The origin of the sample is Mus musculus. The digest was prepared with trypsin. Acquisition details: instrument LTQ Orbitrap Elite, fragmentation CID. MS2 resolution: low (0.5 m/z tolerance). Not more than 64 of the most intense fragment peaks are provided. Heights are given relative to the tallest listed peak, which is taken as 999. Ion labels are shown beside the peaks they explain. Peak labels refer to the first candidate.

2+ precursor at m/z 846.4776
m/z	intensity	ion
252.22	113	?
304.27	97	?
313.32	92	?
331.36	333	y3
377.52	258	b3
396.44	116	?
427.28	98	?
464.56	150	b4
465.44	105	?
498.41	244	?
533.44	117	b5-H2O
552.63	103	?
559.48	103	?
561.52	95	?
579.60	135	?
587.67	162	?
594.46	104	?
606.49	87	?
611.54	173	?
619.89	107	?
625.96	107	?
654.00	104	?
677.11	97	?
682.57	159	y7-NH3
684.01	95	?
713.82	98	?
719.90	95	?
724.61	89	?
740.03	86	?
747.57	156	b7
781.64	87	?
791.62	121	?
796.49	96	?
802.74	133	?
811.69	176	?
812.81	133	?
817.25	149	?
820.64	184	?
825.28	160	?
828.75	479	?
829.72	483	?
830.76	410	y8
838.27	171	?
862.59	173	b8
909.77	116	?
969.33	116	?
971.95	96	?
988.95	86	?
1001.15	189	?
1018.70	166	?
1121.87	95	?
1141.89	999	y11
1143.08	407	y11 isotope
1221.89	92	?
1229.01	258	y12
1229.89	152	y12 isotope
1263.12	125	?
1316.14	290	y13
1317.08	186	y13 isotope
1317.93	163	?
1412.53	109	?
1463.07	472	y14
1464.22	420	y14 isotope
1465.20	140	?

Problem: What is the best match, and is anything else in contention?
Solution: TKFSSPVDMLGVVLAK - confident

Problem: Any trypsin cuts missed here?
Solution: The sequence shows 1: after K2.

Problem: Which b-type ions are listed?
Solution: b3, b4, b7 and b8.

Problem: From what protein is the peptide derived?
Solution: Nebulin (Neb, A0A571BF58), residues 4051 to 4066.

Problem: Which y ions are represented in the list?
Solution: y3, y8, y11, y12, y13 and y14.